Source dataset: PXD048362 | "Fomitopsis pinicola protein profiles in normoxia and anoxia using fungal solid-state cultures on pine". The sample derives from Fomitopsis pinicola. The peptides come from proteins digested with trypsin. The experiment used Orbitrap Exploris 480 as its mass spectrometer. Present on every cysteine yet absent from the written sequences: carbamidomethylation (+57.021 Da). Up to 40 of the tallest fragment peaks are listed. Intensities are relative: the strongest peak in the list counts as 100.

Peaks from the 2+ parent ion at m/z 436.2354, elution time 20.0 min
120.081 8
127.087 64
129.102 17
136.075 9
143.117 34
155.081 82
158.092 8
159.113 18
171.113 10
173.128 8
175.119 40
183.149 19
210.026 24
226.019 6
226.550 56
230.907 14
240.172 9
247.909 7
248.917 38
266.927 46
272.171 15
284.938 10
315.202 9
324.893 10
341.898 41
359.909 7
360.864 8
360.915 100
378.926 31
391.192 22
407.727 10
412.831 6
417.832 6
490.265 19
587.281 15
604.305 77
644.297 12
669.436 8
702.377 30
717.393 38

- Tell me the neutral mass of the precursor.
  Taking the proton mass 1.00728 off the m/z and then multiplying by 2 gives 870.456 Da.

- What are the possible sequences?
  GPINVSER (99%)

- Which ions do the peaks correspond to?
  175.119 [y1] | 391.192 [y3] | 490.265 [y4] | 604.305 [y5] | 717.393 [y6] | 407.727 [y7++] | 155.081 [b2] | 158.092 [y1-NH3] | 587.281 [y5-NH3] | 127.087 [a2] | 240.172 [a3]

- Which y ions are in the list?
  y1, y3, y4, y5, y6 and y7.